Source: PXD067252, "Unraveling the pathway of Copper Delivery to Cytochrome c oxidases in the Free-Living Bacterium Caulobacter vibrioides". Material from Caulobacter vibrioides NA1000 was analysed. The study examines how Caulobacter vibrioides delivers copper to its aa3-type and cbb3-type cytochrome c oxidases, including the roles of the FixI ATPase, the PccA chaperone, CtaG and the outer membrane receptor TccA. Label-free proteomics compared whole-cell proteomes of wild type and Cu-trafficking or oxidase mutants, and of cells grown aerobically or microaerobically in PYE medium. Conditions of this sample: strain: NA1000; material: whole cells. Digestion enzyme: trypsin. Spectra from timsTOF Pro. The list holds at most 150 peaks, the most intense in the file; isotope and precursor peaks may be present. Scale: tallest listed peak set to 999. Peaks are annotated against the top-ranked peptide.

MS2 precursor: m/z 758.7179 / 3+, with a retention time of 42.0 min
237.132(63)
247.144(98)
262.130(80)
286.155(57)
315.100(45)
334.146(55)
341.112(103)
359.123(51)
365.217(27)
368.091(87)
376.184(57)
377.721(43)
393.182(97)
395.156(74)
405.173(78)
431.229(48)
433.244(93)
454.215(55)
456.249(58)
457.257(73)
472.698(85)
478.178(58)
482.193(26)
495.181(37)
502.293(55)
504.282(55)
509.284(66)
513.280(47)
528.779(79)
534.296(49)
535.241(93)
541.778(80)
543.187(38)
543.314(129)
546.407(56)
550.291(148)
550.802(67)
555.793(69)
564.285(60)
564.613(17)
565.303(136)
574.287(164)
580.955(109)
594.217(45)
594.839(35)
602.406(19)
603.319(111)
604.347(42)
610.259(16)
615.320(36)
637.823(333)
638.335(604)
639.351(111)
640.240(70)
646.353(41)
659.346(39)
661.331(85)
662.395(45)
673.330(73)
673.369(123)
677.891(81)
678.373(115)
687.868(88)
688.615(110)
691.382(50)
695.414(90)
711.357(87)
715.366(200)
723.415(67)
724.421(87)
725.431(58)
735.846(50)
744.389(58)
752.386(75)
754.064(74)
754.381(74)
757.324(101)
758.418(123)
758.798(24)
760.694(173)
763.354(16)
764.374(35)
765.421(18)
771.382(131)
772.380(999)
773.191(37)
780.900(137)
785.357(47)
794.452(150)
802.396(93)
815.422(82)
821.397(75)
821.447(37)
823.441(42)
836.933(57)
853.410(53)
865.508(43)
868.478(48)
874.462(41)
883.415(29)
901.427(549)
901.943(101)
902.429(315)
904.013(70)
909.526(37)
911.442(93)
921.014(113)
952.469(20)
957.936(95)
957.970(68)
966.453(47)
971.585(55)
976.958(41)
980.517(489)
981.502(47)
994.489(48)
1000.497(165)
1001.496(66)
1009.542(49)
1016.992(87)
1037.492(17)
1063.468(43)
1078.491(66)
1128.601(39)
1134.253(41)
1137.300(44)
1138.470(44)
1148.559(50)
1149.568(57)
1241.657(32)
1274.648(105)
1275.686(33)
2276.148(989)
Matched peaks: 543.314 y5, 715.366 y7, 772.380 y8, 901.427 y9, 1000.497 y10, 574.287 y11++, 286.155 b2, 456.249 b4, 513.280 b5, 723.415 b7, 794.452 b8, 433.244 b9++, 980.517 b10, 564.285 b11++, 1274.648 b12, 637.823 b12++, 901.943 b18++, 966.453 b19++, 754.381 y8-H2O, 883.415 y9-H2O, 957.970 y19-NH3++, 555.793 b11-NH3++, 771.382 b15-H2O++, 957.936 b19-NH3++, 376.184 int. FVE, 902.429 y9 13C, 1001.496 y10 13C
Best hit: REGLGPLAADFFVEGGDAEPVK (firm)
Mods: none
Chemical formula: C102H156N26O33
Theoretical neutral mass: 2273.1328 Da
Explained intensity: 36%
Backbone bonds with an ion: 15 of 21
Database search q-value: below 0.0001
Protein: Phosphoserine phosphatase (CCNA_02182, A0A0H3C974)
Organism: Caulobacter vibrioides
Neutral mass: 2273.132 Da
Order not fixed by the main ion series: R1-E2, G3-L4, P6-L7, G16-D17, P20-K22